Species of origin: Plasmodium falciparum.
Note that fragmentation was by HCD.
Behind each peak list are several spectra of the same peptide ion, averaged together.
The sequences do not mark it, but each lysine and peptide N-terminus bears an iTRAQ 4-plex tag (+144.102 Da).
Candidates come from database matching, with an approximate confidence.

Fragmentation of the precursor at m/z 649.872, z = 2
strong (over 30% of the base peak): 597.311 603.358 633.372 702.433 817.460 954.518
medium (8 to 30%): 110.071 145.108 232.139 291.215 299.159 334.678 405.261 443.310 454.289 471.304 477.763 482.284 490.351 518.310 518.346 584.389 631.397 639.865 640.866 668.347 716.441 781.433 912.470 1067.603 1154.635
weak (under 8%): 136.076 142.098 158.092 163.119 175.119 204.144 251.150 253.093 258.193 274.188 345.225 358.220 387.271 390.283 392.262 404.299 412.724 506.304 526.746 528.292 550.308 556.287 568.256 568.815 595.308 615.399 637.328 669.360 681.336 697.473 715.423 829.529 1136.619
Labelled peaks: y(1) +R at 175.12; y(2) +V at 274.19; y(3) +I at 387.27; y(4) +M at 518.31; y(5) +I at 631.40; y(6) +A at 702.43; y(7) +D at 817.46; y(8) +H at 954.52; y(8)++ at 477.76; y(9) +L at 1067.60; b(1) +S at 232.14; b(2) +L at 345.23; b(3) +H at 482.28; b(4) +D at 597.31; b(5) +A at 668.35; b(5)++ at 334.68; b(6) +I at 781.43; b(7) +M at 912.47; y(1)-NH3 at 158.09; a(1) at 204.14; a(3) at 454.29; precursor-H2O++ at 640.87; LH internal at 251.15; HD internal at 253.09; IMI internal at 358.22; imm. H at 110.07; whole tag at 145.11; b(5) isotope at 669.36
Best candidate: SLHDAIMIVR (high)
PTMs: only the fixed ones
Formula: C54[13C]3H99N16[15N]O15S
Theoretical neutral mass: 1297.7298 Da
Explained intensity: 57%
Bond coverage: 9 of 9
Order not fixed by the main ion series: none